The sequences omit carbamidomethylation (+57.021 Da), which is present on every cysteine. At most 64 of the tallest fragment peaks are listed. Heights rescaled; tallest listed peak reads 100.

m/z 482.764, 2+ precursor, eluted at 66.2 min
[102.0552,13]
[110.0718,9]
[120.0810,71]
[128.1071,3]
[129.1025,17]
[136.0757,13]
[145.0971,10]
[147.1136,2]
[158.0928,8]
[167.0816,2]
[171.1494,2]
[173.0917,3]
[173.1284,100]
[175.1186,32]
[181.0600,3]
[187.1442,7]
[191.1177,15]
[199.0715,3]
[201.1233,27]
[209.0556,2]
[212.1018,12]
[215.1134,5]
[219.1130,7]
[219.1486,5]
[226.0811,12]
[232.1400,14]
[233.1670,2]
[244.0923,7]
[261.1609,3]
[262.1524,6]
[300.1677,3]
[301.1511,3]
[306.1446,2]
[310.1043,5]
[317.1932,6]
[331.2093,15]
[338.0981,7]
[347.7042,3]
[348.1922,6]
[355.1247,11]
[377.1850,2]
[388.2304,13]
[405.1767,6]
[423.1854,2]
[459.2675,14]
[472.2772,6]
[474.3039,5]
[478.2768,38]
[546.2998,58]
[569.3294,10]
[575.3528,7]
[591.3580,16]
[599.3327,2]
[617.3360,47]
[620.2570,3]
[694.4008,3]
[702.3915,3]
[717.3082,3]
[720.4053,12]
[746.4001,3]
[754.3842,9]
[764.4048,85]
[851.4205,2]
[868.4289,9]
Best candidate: SIFASAAAAR - 0.99
Intensity explained: 61%; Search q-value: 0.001; Neutral mass: 963.513 Da
Matched peaks: 175.12 is y1, 317.19 is y3, 388.23 is y4, 459.27 is y5, 546.30 is y6, 617.34 is y7, 764.40 is y8, 201.12 is b2, 348.19 is b3, 158.09 is y1-NH3, 300.17 is y3-NH3, 746.40 is y8-H2O, 173.13 is a2, 191.12 is internal-FA-CO, 219.11 is internal-FA, 233.17 is internal-IF-CO, 261.16 is internal-IF, 301.15 is internal-ASAA, 306.14 is internal-FAS, 377.19 is internal-FASA, 120.08 is immonium F

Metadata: Digest: trypsin. The mass spectrometer was Q Exactive.